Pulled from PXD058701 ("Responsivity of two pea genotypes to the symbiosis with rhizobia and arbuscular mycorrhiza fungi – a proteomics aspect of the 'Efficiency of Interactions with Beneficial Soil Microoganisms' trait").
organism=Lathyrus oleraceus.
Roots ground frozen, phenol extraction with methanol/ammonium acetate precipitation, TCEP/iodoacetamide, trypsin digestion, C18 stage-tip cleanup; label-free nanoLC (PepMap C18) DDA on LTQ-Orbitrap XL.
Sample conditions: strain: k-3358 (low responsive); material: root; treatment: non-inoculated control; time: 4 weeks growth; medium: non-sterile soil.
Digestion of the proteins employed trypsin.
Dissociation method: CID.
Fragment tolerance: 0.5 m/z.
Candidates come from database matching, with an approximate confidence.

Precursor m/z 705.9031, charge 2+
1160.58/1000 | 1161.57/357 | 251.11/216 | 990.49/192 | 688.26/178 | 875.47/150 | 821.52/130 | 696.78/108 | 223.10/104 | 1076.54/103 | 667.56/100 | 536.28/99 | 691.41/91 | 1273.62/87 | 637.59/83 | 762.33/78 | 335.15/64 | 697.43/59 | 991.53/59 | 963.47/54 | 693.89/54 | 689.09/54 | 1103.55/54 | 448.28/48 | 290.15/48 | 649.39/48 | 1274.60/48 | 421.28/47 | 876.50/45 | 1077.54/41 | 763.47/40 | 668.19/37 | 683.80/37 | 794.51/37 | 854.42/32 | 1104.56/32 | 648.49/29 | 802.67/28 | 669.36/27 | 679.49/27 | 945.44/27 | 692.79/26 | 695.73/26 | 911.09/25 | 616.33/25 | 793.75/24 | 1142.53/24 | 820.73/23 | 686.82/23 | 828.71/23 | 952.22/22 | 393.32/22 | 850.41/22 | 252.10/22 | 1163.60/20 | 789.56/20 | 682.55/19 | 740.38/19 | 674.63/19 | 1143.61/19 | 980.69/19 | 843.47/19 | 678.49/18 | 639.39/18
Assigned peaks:
m/z 335.15: y3
m/z 448.28: y4
m/z 762.33: y7
m/z 875.47: y8
m/z 990.49: y9
m/z 1103.55: y10
m/z 1160.58: y11
m/z 1273.62: y12
m/z 637.59: y12(2+)
m/z 251.11: b2
m/z 421.28: b4
m/z 536.28: b5
m/z 649.39: b6
m/z 850.41: b8
m/z 963.47: b9
m/z 1076.54: b10
m/z 1163.60: b11
m/z 1142.53: y11-H2O
m/z 290.15: b3-H2O
m/z 945.44: b9-H2O
m/z 223.10: a2
m/z 393.32: a4
m/z 696.78: p-H2O(2+)
m/z 876.50: y8 13C
m/z 991.53: y9 13C
m/z 1077.54: b10 13C
m/z 1104.56: y10 13C
m/z 1161.57: y11 13C
m/z 1274.60: y12 13C
Rank 1: HIGIDINSIISTK
Est. probability: 99%
Other possibilities: none found
Modifications: none
Monoisotopic mass: 1409.7878 Da
Mass error: +2.7 ppm
Share of listed intensity explained: 71%
Backbone bonds with an ion: 10 of 12
Measured neutral mass: 1409.792 Da
Residues whose order the peaks leave open: N7-S8, T12-K13